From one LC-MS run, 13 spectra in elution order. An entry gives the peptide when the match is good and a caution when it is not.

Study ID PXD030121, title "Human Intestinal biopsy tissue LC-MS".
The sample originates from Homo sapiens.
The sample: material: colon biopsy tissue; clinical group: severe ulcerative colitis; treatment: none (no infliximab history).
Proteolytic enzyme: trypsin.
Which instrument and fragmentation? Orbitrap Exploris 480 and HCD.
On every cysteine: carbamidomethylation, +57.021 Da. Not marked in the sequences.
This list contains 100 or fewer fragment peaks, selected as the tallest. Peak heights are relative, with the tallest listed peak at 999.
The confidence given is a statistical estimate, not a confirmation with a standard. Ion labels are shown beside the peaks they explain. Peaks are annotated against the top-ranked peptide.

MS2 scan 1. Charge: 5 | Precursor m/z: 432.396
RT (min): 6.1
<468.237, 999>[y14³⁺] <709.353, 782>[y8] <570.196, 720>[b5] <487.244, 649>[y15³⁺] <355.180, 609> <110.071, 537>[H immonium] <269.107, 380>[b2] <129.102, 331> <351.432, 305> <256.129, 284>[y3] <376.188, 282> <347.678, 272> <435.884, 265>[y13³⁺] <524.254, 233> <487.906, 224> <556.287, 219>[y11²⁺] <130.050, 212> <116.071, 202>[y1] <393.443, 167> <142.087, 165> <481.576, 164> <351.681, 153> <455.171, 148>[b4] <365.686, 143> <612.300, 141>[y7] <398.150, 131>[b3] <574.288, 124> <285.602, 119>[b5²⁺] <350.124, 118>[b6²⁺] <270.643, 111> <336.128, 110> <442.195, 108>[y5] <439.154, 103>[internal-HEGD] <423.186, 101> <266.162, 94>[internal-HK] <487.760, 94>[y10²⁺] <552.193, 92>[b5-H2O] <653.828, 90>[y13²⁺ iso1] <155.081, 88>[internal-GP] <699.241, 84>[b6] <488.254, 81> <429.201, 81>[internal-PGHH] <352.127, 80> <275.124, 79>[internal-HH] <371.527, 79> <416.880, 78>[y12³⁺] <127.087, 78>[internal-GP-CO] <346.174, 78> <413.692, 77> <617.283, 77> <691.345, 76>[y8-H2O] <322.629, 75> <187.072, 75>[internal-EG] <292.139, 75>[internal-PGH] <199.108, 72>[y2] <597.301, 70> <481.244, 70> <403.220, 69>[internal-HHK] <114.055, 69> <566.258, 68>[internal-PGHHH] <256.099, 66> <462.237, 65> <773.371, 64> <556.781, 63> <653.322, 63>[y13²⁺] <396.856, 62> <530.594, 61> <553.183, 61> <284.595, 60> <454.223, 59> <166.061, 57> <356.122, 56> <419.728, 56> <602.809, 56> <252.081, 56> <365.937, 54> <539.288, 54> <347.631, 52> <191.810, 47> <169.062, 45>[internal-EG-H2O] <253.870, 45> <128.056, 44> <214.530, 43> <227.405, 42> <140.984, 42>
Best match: MHEGDEGPGHHHKPGLGEGT[-18.0106]P [favoured]; alternatively MHEGDEGPGHHHKPGLGE[-18.0106]GTP [outside chance]

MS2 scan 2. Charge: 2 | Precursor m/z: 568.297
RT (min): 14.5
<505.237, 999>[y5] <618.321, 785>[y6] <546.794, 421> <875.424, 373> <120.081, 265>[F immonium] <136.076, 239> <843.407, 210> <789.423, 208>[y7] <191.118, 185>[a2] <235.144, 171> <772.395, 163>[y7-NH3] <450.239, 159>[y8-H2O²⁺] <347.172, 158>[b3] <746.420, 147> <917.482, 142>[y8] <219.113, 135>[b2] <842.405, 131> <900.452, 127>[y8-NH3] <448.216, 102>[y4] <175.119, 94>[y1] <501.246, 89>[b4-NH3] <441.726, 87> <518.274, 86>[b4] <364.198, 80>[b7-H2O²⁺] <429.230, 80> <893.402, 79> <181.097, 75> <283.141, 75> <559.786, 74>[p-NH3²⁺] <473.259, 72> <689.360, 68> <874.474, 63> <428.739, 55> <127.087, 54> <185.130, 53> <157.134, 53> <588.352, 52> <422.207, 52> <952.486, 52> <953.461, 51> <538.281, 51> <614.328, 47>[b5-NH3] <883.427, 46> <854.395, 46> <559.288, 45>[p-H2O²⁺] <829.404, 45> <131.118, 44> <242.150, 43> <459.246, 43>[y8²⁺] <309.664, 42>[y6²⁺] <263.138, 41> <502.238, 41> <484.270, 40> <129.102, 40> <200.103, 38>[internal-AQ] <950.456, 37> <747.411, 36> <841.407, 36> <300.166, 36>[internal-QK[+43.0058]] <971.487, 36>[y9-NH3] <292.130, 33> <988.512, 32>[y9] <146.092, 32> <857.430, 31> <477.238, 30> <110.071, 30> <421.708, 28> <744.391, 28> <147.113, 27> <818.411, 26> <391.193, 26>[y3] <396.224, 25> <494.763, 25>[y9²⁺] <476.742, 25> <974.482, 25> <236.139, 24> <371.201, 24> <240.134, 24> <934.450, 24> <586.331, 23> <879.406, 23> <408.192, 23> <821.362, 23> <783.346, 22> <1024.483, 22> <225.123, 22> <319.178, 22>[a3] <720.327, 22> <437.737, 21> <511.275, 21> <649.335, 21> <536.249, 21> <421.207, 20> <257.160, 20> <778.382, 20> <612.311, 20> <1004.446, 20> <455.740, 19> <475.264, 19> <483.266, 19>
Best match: FAQK[+43.0058]IGGSER [probable]

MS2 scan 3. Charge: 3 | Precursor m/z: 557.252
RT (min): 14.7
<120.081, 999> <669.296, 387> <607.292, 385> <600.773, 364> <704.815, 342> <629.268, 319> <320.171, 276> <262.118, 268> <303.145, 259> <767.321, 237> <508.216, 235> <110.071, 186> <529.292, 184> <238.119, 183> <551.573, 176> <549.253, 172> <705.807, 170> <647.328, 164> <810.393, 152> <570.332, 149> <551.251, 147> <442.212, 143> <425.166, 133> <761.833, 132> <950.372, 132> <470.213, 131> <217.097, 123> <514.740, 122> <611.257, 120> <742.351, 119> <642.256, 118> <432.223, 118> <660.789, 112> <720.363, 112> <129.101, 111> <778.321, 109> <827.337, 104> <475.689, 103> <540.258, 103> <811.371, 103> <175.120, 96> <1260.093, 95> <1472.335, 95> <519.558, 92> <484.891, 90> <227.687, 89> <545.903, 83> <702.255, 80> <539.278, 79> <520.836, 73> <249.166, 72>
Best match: unassigned

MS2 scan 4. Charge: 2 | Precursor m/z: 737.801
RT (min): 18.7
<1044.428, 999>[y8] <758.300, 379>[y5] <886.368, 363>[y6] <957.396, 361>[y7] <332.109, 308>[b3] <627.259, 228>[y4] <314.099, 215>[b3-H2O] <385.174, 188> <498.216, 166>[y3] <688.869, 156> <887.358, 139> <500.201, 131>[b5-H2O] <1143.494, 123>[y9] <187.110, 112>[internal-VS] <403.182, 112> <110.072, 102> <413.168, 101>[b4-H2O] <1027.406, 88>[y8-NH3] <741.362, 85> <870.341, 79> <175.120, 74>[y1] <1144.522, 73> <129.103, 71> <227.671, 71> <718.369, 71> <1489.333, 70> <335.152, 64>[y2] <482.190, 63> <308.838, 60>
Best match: ESDVSAQMEYCR [secure]

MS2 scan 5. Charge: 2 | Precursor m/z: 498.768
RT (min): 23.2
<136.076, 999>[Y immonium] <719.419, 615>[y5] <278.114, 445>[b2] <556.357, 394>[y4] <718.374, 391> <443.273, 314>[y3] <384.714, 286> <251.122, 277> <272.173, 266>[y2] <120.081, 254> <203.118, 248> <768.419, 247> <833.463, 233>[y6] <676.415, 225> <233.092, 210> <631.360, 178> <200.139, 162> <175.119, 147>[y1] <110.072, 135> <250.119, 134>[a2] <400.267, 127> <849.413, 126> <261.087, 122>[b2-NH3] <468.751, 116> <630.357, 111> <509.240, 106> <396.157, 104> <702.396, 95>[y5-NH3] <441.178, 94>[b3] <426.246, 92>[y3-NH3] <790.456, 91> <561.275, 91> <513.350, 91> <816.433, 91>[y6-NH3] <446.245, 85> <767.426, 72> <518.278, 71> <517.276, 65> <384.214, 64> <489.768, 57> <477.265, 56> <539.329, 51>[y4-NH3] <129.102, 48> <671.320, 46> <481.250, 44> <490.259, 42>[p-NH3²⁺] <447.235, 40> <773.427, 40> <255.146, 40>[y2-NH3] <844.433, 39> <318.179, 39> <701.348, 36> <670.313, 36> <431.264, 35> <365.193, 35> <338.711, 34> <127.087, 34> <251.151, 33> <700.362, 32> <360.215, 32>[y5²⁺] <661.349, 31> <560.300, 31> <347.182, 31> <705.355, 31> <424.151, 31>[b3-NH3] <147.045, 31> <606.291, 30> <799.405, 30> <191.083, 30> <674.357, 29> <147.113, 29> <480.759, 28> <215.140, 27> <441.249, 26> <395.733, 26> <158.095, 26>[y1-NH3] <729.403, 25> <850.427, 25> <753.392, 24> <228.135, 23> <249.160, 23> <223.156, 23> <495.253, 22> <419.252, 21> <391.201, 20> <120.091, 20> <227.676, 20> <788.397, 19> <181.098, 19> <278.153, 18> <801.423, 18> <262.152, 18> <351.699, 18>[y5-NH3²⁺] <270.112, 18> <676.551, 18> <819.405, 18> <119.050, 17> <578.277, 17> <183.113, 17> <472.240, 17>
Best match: YNYLK[+43.0058]PR [probable]

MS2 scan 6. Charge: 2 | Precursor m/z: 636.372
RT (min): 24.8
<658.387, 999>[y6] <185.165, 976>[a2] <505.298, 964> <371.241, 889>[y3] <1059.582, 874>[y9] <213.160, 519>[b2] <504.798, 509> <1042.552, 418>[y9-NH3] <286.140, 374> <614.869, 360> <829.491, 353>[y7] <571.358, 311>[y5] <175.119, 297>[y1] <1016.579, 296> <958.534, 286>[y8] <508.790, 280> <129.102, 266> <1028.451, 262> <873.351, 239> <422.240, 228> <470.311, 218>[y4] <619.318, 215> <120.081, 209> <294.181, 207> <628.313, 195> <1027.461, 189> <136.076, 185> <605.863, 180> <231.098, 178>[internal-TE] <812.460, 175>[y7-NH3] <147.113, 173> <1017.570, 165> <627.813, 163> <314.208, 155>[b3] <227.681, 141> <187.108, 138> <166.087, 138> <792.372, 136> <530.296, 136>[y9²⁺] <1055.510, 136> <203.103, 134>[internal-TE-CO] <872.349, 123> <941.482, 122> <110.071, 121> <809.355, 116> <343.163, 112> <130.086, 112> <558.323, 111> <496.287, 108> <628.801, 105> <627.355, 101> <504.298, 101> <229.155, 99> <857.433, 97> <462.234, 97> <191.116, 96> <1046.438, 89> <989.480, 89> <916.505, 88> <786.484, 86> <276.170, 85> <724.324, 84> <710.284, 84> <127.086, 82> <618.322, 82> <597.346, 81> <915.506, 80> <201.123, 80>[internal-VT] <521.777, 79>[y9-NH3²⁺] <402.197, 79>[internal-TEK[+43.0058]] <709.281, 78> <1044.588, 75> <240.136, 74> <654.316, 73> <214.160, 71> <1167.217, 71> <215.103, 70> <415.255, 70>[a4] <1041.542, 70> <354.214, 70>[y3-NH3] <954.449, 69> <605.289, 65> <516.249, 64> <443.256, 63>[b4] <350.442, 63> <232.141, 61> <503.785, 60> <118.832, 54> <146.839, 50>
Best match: IVTEK[+43.0058]STVPVR [probable]

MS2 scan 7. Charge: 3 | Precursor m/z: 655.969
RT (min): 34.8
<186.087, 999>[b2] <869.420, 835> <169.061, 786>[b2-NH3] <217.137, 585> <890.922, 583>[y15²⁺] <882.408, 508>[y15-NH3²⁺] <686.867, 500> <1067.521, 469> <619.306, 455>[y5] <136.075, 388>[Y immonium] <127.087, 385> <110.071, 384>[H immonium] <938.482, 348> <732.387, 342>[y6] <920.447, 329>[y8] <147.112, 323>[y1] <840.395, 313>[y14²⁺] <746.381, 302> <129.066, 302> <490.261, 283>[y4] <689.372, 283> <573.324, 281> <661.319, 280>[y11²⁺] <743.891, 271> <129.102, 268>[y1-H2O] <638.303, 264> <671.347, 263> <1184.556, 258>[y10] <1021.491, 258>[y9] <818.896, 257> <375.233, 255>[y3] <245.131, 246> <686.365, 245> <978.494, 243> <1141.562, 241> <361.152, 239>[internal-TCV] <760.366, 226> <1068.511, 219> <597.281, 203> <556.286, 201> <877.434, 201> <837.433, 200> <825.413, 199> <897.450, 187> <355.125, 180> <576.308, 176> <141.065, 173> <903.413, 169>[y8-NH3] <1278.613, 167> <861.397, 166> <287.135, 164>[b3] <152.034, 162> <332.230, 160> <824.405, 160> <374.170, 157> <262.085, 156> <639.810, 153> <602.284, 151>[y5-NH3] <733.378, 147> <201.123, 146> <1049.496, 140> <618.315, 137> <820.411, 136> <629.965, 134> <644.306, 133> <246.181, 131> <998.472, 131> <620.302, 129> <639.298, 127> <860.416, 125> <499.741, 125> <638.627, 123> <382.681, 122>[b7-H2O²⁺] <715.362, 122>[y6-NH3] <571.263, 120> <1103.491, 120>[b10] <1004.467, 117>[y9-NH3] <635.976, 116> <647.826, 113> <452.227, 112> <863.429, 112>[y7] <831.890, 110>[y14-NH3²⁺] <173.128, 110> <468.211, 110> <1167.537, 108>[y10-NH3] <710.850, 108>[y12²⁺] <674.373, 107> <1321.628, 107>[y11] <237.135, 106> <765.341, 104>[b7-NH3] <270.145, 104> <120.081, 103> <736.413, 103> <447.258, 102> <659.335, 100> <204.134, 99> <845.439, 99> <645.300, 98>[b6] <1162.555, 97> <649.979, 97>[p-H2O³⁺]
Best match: GQTCVVHYTGMLEDGK[+43.0058]K [probable]

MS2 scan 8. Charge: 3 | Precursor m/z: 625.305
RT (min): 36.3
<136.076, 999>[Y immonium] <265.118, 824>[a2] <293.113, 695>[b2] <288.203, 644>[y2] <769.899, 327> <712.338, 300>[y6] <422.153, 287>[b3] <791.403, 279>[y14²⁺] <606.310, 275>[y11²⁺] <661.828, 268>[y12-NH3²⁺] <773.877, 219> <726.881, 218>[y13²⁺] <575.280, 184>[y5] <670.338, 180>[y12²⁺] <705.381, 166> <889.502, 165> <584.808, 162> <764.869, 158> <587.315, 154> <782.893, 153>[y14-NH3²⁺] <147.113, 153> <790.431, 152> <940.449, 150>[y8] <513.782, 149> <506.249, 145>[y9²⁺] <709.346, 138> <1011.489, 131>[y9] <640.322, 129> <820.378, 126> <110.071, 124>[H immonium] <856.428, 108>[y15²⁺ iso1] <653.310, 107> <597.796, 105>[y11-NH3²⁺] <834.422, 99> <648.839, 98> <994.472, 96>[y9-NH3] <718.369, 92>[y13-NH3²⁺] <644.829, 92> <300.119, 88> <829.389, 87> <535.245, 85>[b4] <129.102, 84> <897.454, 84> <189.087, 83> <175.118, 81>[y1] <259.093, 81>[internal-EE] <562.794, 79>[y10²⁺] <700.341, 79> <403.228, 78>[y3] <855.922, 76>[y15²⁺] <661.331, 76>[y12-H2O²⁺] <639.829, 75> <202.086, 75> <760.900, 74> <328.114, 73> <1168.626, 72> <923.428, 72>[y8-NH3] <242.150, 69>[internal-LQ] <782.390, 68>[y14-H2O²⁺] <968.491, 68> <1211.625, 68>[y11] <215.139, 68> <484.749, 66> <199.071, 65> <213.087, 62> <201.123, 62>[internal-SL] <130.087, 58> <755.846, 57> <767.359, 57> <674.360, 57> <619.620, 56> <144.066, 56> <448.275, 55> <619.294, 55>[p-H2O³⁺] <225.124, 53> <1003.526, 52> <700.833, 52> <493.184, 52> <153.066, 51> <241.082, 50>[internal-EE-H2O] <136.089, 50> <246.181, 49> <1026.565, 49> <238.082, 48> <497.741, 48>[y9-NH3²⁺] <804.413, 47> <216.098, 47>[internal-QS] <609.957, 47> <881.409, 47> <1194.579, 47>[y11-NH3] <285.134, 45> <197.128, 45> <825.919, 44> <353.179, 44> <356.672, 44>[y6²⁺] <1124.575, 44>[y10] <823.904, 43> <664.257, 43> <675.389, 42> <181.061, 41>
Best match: YEELQSLAGK[+43.0058]HGDDLR [probable]

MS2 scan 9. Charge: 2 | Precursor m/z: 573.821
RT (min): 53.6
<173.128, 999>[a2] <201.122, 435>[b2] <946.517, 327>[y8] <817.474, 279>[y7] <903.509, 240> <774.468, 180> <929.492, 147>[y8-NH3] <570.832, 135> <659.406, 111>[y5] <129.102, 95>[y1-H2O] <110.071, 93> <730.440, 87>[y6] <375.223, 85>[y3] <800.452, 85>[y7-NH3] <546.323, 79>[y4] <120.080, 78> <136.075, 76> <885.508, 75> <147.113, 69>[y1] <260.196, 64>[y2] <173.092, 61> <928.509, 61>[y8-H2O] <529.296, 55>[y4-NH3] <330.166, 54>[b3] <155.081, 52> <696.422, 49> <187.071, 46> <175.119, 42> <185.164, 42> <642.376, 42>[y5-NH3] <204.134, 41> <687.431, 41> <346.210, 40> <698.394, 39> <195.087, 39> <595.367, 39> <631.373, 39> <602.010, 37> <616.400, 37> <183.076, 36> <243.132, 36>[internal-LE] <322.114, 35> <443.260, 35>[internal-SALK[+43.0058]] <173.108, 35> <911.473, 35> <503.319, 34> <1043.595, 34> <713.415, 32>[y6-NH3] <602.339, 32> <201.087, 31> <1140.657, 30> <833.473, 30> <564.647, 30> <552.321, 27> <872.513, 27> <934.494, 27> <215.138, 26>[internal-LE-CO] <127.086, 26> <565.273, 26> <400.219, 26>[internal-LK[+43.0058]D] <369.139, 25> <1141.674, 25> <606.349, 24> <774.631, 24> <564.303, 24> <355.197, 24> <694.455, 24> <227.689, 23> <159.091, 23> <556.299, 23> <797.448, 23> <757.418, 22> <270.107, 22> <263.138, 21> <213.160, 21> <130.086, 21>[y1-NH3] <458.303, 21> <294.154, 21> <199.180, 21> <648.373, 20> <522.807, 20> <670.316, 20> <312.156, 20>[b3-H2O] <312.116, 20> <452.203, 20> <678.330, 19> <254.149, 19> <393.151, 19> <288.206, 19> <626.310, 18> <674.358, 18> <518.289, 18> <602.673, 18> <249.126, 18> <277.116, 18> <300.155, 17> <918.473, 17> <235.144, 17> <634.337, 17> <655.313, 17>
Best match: SLESALK[+43.0058]DLK [probable]

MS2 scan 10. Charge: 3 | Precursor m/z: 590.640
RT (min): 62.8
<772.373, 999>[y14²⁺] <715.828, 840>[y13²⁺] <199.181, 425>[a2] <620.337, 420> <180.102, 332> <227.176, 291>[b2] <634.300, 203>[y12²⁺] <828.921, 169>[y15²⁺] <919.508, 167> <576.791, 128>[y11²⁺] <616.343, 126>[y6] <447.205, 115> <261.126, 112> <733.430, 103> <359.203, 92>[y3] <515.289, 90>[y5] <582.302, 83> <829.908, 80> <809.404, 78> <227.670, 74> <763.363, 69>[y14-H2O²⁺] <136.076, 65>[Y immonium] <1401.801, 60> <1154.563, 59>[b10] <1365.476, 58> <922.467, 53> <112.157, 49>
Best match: LLIYDASNLETGVPSR, carrying a sodium ion in place of a proton (+21.982 Da) at an undetermined site [probable]

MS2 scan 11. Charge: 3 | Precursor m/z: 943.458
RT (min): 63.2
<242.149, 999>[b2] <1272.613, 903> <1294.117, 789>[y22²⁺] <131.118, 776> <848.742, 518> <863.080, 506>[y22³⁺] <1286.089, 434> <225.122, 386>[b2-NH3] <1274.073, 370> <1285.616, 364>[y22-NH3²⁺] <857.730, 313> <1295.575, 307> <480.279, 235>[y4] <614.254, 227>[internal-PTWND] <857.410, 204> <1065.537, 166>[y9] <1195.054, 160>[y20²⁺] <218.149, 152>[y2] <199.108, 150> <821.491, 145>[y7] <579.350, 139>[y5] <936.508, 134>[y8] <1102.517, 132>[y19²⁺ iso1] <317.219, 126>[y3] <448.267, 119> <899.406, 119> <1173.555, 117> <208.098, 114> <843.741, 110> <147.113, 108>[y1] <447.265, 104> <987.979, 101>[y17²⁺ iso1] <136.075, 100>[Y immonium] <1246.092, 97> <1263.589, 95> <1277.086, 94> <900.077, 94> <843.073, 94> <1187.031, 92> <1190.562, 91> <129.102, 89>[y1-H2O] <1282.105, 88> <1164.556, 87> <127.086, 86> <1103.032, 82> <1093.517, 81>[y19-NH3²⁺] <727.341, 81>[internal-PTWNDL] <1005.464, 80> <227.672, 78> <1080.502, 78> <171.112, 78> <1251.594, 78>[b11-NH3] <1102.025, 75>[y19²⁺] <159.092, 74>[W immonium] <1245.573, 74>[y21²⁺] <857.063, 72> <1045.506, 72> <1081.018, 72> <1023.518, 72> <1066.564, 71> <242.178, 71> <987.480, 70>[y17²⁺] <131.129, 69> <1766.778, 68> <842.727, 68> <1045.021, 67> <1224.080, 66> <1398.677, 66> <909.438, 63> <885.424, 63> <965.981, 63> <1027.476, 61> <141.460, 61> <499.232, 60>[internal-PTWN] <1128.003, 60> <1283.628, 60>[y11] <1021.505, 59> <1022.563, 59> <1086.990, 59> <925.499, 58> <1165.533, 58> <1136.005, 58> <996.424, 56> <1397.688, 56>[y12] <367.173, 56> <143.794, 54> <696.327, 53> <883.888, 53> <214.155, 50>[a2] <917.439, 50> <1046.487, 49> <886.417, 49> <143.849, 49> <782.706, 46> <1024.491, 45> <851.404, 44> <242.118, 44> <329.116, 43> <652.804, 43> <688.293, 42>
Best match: LQPTWNDLGDKYNSMEDAK[+43.0058]VYVAK [probable]

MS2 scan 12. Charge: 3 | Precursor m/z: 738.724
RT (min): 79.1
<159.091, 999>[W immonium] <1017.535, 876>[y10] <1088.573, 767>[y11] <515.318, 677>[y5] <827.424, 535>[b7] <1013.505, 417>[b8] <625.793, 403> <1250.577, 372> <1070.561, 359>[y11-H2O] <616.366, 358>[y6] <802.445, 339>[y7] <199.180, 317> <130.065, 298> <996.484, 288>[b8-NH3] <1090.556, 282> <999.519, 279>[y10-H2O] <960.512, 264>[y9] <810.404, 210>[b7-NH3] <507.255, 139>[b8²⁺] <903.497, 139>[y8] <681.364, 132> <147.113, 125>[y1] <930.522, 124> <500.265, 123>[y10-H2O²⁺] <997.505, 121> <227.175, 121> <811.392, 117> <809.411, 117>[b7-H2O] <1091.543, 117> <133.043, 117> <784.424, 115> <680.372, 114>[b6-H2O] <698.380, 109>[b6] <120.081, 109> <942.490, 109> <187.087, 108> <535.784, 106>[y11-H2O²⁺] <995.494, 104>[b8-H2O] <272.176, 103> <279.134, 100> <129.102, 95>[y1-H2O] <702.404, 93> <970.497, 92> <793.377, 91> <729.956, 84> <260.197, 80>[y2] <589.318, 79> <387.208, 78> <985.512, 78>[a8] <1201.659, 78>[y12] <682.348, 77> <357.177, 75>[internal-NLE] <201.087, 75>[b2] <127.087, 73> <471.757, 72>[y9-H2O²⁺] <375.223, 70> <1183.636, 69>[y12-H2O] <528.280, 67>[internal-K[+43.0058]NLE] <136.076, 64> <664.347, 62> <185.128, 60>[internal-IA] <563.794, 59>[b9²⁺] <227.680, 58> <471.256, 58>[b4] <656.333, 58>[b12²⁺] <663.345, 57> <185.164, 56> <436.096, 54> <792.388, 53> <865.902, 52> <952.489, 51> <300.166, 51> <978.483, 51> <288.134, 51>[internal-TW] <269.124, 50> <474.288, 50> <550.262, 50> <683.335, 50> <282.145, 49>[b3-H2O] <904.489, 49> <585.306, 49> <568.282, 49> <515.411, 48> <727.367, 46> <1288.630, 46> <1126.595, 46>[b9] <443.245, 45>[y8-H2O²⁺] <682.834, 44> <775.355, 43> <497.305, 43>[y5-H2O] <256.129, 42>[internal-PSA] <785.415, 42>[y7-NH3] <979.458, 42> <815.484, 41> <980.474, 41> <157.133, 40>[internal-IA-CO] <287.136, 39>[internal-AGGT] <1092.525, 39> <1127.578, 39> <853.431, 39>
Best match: EAVK[+43.0058]NLEWIAGGTWTPSALK [probable]

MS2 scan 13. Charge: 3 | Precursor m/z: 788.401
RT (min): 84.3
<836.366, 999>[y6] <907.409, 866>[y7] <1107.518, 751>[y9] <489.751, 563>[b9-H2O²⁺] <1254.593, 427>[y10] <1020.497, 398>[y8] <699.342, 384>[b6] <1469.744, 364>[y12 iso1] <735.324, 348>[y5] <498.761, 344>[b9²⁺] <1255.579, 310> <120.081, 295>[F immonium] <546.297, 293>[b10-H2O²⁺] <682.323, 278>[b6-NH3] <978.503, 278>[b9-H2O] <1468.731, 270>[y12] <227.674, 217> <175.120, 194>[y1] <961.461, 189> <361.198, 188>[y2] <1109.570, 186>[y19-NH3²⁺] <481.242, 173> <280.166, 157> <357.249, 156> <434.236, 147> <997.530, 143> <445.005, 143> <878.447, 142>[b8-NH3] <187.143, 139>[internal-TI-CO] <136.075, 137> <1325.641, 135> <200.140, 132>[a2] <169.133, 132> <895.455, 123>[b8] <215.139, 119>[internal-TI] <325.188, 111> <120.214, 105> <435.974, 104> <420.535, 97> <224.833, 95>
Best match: QVEGK[+43.0058]NPVTIFSLATNEMWR [favoured]; alternatively [+43.0058]-QVEGKNPVTIFSLATNEMWR [outside chance]